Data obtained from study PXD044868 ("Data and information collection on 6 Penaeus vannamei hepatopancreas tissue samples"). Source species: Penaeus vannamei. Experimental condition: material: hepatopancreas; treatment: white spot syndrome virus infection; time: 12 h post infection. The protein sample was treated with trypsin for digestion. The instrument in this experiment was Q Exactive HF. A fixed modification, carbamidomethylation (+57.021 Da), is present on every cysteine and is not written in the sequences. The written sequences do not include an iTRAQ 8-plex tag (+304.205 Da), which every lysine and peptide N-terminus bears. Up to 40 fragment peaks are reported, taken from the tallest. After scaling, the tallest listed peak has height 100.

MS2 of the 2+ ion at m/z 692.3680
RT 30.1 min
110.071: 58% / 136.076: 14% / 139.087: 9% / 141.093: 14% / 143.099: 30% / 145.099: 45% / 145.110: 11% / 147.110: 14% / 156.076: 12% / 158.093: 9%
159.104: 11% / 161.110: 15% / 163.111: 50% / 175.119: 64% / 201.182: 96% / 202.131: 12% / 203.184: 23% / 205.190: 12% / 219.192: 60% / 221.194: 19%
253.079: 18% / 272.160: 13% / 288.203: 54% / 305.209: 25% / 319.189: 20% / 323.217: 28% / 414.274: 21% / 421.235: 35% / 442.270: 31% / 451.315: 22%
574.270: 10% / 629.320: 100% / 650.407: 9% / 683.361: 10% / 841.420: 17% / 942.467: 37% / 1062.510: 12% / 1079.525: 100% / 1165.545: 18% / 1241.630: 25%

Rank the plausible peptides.
HTFYNELR, probability 98%

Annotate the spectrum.
immonium H at 110.071 | immonium Y at 136.076 | y1-NH3 at 158.093 | y1 at 175.119 | y2 at 288.203 | a1 at 414.274 | b1 at 442.270 | parent-H2O 2+ at 683.361 | y6 at 841.420 | y7 at 942.467

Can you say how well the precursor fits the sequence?
theoretical_mz=692.3698; error=-2.5 ppm.

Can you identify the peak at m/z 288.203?
Assignment for m/z 288.203: y2, i.e. the last 2 residues (LR), charge 1+.

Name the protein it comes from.
Cardiac muscle actin (C7M84_001131, A0A3R7N8I3), residues 444 to 451 (shared; other genes: 94).